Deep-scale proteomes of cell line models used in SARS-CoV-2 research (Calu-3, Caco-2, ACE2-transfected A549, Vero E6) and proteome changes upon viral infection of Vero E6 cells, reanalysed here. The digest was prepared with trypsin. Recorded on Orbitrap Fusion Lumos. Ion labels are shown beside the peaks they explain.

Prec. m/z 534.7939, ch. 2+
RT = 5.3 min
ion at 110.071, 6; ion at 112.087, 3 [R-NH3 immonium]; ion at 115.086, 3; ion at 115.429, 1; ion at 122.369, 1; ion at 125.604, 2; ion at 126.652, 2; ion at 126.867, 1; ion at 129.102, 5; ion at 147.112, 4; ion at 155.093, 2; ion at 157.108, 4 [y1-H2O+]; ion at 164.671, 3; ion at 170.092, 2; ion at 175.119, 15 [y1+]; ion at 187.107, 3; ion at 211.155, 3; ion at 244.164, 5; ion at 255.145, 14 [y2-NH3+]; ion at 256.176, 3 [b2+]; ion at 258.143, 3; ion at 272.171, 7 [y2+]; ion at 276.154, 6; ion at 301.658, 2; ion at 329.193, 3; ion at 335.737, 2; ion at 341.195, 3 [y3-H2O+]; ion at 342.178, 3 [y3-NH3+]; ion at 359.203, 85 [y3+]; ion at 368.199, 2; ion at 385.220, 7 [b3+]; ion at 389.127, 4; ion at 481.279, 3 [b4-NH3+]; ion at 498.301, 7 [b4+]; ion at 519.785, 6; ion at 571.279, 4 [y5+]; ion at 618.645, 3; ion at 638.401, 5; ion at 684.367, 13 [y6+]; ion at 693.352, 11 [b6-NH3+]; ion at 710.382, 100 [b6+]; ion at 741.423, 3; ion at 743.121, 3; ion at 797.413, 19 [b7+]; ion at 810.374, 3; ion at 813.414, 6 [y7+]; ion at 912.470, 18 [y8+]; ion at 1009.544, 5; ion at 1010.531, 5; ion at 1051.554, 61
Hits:
  RVELPDSPR [0.99]
Mods: none
Mass error: +0.8 ppm
Intensity explained: 68%
Order taken from the database: P5-D6